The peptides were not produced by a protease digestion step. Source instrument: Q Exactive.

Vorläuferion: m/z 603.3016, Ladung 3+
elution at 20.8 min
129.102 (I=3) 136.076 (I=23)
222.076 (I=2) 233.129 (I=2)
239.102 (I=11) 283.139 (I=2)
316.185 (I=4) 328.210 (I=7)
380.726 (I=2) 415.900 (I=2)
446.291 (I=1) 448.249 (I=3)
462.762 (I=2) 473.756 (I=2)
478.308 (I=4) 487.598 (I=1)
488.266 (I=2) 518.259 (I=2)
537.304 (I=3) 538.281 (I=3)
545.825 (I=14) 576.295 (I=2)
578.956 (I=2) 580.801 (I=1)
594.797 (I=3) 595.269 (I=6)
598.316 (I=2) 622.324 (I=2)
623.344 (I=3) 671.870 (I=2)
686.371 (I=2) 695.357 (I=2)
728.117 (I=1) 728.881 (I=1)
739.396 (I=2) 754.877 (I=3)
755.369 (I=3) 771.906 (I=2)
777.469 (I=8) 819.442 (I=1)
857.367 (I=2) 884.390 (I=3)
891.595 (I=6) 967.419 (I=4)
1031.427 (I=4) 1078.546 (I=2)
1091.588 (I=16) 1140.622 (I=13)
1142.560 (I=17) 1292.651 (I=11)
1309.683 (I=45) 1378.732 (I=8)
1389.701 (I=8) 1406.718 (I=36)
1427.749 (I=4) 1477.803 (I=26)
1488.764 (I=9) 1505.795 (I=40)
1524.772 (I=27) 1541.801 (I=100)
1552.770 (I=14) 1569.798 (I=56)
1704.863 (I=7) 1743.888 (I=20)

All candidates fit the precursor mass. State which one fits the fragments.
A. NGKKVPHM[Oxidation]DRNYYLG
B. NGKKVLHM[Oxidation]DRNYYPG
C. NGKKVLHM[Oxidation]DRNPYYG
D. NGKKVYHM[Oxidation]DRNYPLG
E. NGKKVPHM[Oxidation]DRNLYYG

C. For the b and y ions, the match counts are 1 for A, 7 for B, 10 for C, 1 for D and 4 for E.

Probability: 99%
Fragment ions: 1541.801 a13; 1569.798 b13; 1309.683 b11; 1505.795 b13-CH4SO; 1406.718 b12; 136.076 Y immonium; 1552.770 b13-NH3; 239.102 y2; 1292.651 b11-NH3; 1378.732 a12; 777.469 b7; 1389.701 b12-NH3; 1031.427 y8; 884.390 y7; 754.877 y12^2+; 380.726 b7-NH3^2+; 598.316 b10^2+; 695.357 b12-NH3^2+; 283.139 b3-NH3; 462.762 b8^2+